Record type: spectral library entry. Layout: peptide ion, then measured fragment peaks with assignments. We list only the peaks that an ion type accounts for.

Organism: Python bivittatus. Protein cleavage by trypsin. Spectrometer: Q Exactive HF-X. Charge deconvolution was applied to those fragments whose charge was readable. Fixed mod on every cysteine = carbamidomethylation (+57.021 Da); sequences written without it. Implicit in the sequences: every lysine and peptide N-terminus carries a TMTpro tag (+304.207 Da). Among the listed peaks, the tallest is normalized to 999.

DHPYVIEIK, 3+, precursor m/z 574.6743
{110.072, 67} "H immonium"; {136.076, 26} "Y immonium"; {185.165, 26} "int. VI-CO"; {213.160, 14} "int. VI"; {215.139, 25} "int. IE-CO"; {233.128, 259} "int. PY-CO"; {243.134, 25} "int. IE"; {261.124, 225} "int. PY"; {305.214, 44} "intact tag"; {360.192, 94} "int. PYV"
{420.241, 292} "b1"; {451.320, 335} "y1"; {529.305, 212} "a2"; {539.290, 33} "b2-H2O"; {557.300, 999} "b2"; {564.404, 227} "y2"; {626.358, 14} "a3"; {654.352, 131} "b3"; {675.436, 58} "y3-H2O"; {693.447, 209} "y3"
{789.421, 851} "a4"; {799.405, 17} "b4-H2O"; {806.531, 187} "y4"; {817.416, 403} "b4"; {888.489, 148} "a5"; {905.599, 73} "y5"; {916.484, 220} "b5"; {1029.568, 35} "b6"; {1068.662, 13} "y6"; {1158.610, 29} "b7"
Confidence: confident

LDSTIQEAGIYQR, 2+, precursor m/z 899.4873
{136.076, 21} "Y immonium"; {175.119, 78} "y1"; {286.151, 21} "y2-NH3"; {305.214, 50} "intact tag"; {390.303, 36} "a1"; {418.298, 74} "b1"; {449.214, 28} "y3-NH3"; {466.241, 23} "y3"; {533.326, 106} "b2"; {620.357, 22} "b3"
{636.347, 26} "y5"; {707.384, 107} "y6"; {721.406, 50} "b4"; {834.489, 49} "b5"; {836.426, 25} "y7"; {962.549, 33} "b6"; {964.485, 38} "y8"; {1077.568, 31} "y9"; {1091.591, 54} "b7"; {1162.627, 28} "b8"
{1178.616, 26} "y10"; {1219.649, 50} "b9"; {1265.649, 235} "y11"; {1332.733, 23} "b10"; {1380.676, 96} "y12"; {1797.966, 999} "p"
Confidence: confident

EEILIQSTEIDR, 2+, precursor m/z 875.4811
{175.119, 999} "y1"; {305.215, 178} "intact tag"; {403.231, 186} "y3"; {434.258, 276} "b1"; {563.301, 400} "b2"; {648.390, 78} "a3"; {676.385, 428} "b3"; {720.353, 158} "y6"; {789.469, 655} "b4"; {848.411, 166} "y7"
{902.553, 216} "b5"; {903.556, 228} "b5 iso1"; {961.496, 78} "y8"; {1030.613, 185} "b6"; {1074.581, 336} "y9"
Confidence: confident